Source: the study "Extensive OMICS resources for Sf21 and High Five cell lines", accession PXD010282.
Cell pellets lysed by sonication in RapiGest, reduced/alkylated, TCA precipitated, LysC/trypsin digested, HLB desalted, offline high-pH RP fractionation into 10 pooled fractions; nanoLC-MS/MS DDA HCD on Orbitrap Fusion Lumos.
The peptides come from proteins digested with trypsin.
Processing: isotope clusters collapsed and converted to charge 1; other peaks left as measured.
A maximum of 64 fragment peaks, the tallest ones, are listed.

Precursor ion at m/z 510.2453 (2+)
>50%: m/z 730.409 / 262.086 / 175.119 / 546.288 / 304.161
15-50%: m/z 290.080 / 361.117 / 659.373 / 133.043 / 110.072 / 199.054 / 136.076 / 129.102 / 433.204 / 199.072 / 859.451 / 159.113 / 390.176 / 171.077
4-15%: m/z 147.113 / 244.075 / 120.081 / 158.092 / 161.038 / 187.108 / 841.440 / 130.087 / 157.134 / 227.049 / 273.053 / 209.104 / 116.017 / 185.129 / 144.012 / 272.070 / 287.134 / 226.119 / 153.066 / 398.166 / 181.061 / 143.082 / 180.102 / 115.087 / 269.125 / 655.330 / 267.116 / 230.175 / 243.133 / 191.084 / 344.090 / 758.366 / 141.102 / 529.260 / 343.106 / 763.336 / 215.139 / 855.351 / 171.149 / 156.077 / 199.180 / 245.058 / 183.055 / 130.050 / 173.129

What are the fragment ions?
175.119  y1
304.161  y2
433.204  y3
546.288  y4
659.373  y5
730.409  y6
859.451  y7
290.080  b2
361.117  b3
158.092  y1-NH3
287.134  y2-NH3
529.260  y4-NH3
841.440  y7-H2O
272.070  b2-H2O
343.106  b3-H2O
133.043  a1
262.086  a2
157.134  internal AL-CO
185.129  internal AL
215.139  internal LE-CO
243.133  internal LE

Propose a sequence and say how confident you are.
C[Carbamidomethyl]EALLEER
Confidence: firm

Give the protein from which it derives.
Spectrin beta chain, non-erythrocytic 1 (LOC118278469, A0A9R0E5Y1, Spodoptera frugiperda), residues 2148 to 2155; the same sequence is also encoded elsewhere (other genes: 3).

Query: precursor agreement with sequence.
The calculated m/z comes out at 510.2449, for an error of +0.7 ppm.

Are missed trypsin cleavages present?
No missed cleavages.